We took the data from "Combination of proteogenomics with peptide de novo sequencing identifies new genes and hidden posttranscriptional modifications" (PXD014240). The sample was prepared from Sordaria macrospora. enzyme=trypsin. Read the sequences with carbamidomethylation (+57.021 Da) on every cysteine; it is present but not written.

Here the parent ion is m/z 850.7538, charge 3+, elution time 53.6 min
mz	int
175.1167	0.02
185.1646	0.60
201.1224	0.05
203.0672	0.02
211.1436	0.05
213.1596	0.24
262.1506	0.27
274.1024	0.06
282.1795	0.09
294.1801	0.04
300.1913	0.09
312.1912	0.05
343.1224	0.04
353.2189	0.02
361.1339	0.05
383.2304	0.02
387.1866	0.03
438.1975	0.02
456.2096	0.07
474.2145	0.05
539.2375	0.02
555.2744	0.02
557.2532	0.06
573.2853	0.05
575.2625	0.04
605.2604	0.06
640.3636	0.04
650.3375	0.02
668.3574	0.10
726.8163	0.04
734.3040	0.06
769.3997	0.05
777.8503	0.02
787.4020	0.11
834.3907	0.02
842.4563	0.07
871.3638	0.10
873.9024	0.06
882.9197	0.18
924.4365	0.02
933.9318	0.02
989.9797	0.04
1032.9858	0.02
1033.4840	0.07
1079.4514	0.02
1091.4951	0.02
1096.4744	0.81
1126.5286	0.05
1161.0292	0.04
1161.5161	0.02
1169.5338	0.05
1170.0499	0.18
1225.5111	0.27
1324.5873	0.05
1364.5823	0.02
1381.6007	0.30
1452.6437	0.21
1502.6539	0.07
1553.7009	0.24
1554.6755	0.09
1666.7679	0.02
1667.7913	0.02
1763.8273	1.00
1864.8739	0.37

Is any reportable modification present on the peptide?
No modifications to list.

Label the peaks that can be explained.
y(1) = 175.12, y(2) = 262.15, y(5) = 605.26, y(6) = 734.30, y(7) = 871.36, y(9) = 1096.47, y(10) = 1225.51, y(11) = 1324.59, y(12) = 1381.60, y(13) = 1452.64, y(13)^2+ = 726.82, y(14) = 1553.70, y(15) = 1666.77, y(16) = 1763.83, y(17) = 1864.87, y(19)^2+ = 1032.99, y(22)^2+ = 1169.53, b(2) = 213.16, b(3) = 300.19, b(6) = 573.29, y(9)-NH3 = 1079.45, y(12)-NH3 = 1364.58, y(16)-NH3^2+ = 873.90, y(17)-NH3^2+ = 924.44, y(22)-NH3^2+ = 1161.03, b(3)-H2O = 282.18, b(4)-H2O = 353.22, b(6)-H2O = 555.27, b(7)-H2O = 668.36, b(8)-H2O = 769.40, a(2) = 185.16, internal IS = 201.12, internal DS = 203.07, internal PL = 211.14, internal SAD = 274.10, internal LTP-H2O = 294.18, internal LTP = 312.19, internal SADS = 361.13, internal PLTA = 383.23, internal ISAD = 387.19

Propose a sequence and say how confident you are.
VISADSLTPLTAGVEPQHENNDSR
Match confidence: confident, 99%

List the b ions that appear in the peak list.
b2, b3 and b6.

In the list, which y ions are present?
y1, y2, y5, y6, y7, y9, y10, y11, y12, y13, y14, y15, y16, y17, y19 and y22.

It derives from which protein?
DUF3176 domain containing protein (SMACR_07646, A0A8S8ZSX9), residues 13 to 36.

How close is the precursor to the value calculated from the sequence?
With a calculated m/z of 850.7525, the error comes to +1.5 ppm.